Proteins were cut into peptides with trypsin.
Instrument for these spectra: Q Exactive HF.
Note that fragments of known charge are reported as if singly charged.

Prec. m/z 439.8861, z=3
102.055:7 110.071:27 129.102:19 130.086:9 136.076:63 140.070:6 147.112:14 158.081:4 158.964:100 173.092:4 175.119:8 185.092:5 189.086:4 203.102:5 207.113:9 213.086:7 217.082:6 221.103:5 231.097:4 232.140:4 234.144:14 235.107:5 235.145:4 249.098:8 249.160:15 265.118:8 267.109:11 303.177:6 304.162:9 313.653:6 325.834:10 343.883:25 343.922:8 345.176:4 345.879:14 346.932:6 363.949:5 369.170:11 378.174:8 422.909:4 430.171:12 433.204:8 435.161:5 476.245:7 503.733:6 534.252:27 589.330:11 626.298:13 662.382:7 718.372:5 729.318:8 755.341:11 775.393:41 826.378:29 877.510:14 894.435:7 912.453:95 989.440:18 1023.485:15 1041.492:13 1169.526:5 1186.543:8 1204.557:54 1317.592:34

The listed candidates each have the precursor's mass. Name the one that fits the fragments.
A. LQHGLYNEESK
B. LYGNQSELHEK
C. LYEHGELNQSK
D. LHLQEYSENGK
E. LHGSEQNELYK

Candidate C. Matched b and y ions per candidate: 3 for A, 4 for B, 10 for C, 3 for D and 3 for E.

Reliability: 99%
Fragment ions: 102.055 imm. E; 110.071 imm. H; 129.102 y1-H2O; 130.086 y1-NH3; 136.076 imm. Y; 147.112 y1; 173.092 y3-NH3++; 234.144 y2; 249.098 int(EH-H2O); 249.160 a2; 267.109 int(EH); 345.176 y3-NH3; 430.171 int(YEH); 476.245 y4; 589.330 y5; 718.372 y6; 729.318 b6; 775.393 y7; 894.435 y8-H2O; 912.453 y8; 1023.485 y9-H2O; 1041.492 y9; 1186.543 y10-H2O; 1204.557 y10